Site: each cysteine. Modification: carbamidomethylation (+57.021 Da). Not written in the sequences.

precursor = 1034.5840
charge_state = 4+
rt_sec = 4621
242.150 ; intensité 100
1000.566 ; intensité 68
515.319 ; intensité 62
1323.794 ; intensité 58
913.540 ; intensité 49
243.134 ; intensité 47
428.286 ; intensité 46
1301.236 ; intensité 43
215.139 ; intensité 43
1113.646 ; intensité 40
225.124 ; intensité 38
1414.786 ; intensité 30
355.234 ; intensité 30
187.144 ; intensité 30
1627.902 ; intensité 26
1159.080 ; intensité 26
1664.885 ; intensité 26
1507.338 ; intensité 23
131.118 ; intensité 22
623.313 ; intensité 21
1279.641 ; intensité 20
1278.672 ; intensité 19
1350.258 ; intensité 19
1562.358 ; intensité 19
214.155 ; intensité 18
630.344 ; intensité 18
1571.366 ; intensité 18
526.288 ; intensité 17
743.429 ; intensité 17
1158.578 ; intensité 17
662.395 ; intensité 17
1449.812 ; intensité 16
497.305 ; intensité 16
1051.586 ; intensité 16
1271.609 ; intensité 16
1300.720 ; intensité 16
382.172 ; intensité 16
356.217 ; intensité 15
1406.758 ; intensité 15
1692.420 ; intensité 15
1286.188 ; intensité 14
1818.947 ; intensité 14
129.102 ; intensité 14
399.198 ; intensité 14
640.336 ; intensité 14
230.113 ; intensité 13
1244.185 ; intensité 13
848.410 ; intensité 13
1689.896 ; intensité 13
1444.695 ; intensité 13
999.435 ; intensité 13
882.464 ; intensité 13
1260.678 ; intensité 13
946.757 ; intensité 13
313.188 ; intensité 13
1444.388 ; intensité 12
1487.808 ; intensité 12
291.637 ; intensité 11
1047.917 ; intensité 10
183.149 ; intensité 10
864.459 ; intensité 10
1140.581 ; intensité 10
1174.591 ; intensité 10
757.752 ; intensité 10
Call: LQLNGNLQ(+0.98)LELAQVLAQERPKLPEDPLLSGLLDSPALK
Posterior probability: 50%
Also possible: LQLNGNLQLELAQ(+0.98)VLAQERPKLPEDPLLSGLLDSPALK 20%; LQLNGNLQLELAQVLAQERPKLPEDPLLSGLLDSPALK selected as M+1 5%; LQLN(+0.98)GNLQLELAQVLAQERPKLPEDPLLSGLLDSPALK 5%; anything else 20%
Source protein: Fatty acid synthase (FASN, P49327)
Species: Homo sapiens
Assigned peaks for the first candidate: 129.10 y1-H2O; 214.16 a2; 215.14 internal LQ(+0.98)-CO; 225.12 b2-NH3; 242.15 b2; 243.13 internal LQ(+0.98); 313.19 internal LAQ; 355.23 b3; 356.22 internal LQ(+0.98)L; 399.20 internal LNGN; 428.29 y4; 497.31 y5-H2O; 515.32 y5; 526.29 b5; 623.31 b6-NH3; 630.34 y6; 640.34 b6; 662.40 y13++; 743.43 y7; 864.46 b8-H2O; 882.46 b8; 913.54 y9; 1000.57 y10; 1113.65 y11; 1244.19 y23++; 1300.72 y24++; 1323.79 y13; 1350.26 y25++; 1406.76 b25++; 1449.81 y27++; 1562.36 y29-NH3++; 1664.89 y16

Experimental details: The sample comes from Homo sapiens. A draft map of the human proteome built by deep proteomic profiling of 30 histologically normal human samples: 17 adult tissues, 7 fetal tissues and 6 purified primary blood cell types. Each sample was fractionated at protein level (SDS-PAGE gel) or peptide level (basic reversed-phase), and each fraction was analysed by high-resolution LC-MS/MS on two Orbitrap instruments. Sample conditions: clinical group: histologically normal; time: fetal; material: testis; extract: basic reversed-phase peptide fractionation; method: basic reversed-phase fractionation, LTQ Orbitrap Elite; fraction: 01. Protein cleavage by trypsin. The peptide ions were fragmented by HCD.